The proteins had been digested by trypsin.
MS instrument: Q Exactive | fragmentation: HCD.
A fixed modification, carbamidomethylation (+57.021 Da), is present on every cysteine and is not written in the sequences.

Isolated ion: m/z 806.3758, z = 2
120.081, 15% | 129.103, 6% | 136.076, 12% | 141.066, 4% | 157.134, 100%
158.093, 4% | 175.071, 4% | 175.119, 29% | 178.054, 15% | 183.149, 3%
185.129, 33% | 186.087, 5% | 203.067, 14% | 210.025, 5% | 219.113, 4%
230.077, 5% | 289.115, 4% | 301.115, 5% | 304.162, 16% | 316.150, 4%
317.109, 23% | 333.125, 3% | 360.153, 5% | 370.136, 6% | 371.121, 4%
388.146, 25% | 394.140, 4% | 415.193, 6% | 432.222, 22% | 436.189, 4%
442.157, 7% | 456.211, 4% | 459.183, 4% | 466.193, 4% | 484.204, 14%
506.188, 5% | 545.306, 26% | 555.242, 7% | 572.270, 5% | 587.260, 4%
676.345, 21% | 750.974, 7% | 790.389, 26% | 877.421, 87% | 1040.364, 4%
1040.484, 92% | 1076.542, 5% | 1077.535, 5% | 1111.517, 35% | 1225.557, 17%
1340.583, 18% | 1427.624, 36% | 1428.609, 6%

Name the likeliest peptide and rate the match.
AISDNAYSNMLQER, probability 99%

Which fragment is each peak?
ion	m/z
y1	175.119
y2	304.162
y3	432.222
y4	545.306
y5	676.345
y6	790.389
y7	877.421
y8	1040.484
y9	1111.517
y10	1225.557
y11	1340.583
y12	1427.624
b2	185.129
b6	572.270
y1-NH3	158.093
y3-NH3	415.193
b5-NH3	484.204
b6-NH3	555.242
a2	157.134
internal SD-CO	175.071
internal NA	186.087
internal SD	203.067
internal DN	230.077
internal DNA	301.115
internal ISD	316.150
internal SDN	317.109
internal SNM	333.125
internal SDNA	388.146
Imm-Y	136.076

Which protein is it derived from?
Paramyosin (A0A1I8JI03), residues 184 to 197 (not unique: other genes encoding it, 8).

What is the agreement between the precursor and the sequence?
The theoretical m/z is 806.3752, which gives an error of +0.7 ppm.

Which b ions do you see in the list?
b2 and b6.